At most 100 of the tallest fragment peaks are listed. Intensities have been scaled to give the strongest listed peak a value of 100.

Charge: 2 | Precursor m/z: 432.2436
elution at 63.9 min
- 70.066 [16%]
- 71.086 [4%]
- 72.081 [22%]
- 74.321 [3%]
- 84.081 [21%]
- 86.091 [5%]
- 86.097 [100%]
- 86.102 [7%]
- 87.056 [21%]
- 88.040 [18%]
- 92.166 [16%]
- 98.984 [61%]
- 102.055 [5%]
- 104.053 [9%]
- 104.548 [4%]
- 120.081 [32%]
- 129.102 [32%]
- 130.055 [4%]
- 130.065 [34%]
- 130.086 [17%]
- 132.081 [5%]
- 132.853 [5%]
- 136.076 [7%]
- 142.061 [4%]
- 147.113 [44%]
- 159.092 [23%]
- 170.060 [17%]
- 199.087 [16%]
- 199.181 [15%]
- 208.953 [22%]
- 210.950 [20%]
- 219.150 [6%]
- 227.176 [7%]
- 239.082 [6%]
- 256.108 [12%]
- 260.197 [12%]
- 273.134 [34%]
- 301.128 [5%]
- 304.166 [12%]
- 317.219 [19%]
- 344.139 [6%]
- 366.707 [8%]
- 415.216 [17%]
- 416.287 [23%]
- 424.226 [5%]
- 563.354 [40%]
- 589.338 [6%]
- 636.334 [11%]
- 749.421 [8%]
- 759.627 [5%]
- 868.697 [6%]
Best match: NWFVGLK (high, 99%)
Mods: none
Calculated monoisotopic mass: 862.4701 Da
Intensity explained: 54%
Bond coverage: 5 of 6
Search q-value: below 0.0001
Residues whose order the peaks leave open: N1-W2
Fragment assignments:
86.097,imm. L/I
147.113,y1
563.354,y5
273.134,a2
120.081,imm. F
129.102,y1-H2O
159.092,imm. W
416.287,y4
72.081,imm. V
87.056,a1
84.081,imm. K-NH3
317.219,y3
130.086,y1-NH3
304.166,internal FVG
260.197,y2
366.707,y6-NH3²⁺
301.128,b2

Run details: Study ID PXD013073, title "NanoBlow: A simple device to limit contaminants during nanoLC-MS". Sample source (organism): Mus musculus. Enzyme: trypsin. Instrument: Q Exactive, HCD.